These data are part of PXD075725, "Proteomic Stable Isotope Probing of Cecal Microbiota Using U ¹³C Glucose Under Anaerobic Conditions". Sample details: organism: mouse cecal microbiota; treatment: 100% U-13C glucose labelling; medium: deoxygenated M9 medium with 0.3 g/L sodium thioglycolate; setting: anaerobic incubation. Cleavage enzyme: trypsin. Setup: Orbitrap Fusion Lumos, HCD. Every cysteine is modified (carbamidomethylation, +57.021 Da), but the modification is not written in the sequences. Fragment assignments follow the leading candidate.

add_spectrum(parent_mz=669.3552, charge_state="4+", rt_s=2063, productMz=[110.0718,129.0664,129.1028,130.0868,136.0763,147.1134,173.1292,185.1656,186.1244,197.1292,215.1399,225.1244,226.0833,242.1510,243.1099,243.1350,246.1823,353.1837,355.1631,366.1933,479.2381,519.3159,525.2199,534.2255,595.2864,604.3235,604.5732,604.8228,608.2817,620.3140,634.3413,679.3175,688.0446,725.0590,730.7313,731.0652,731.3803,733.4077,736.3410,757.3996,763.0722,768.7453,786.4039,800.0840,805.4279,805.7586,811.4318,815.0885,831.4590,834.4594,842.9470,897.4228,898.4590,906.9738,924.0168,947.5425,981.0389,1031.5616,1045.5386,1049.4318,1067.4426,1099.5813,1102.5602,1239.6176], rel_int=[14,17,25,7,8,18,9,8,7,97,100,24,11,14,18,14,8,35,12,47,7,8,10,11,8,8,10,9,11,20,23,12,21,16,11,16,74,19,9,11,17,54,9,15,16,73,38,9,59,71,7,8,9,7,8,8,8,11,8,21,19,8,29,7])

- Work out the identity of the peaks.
  110.0718 -> immonium H, 129.1028 -> y1-H2O, 130.0868 -> y1-NH3, 147.1134 -> y1, 186.1244 -> GK internal, 215.1399 -> a2, 225.1244 -> b2-H2O, 242.1510 -> IQ internal, 243.1099 -> QN internal, 243.1350 -> b2, 246.1823 -> y2, 353.1837 -> b3-H2O, 355.1631 -> PQE internal, 366.1933 -> y6++, 595.2864 -> b5-H2O, 620.3140 -> y12++, 688.0446 -> y20+++, 730.7313 -> y21+++, 731.0652 -> y21+++ M+1, 731.3803 -> y6, 768.7453 -> y22+++, 811.4318 -> y23+++, 831.4590 -> y16++, 906.9738 -> b18-H2O++, 924.0168 -> y18++, 981.0389 -> y19++, 1031.5616 -> y20++, 1045.5386 -> y10, 1102.5602 -> y11, 1239.6176 -> y12

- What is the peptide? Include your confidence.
  EIQNQTNGKPLVLHGGSGIPQEMVK
Probability correct: 99%

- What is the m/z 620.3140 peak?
  The signal at m/z 620.3140 is annotated y12++: the last 12 residues (HGGSGIPQEMVK), charge 2+.

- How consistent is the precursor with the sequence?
  We calculate m/z 669.3550, so the error is +0.3 ppm.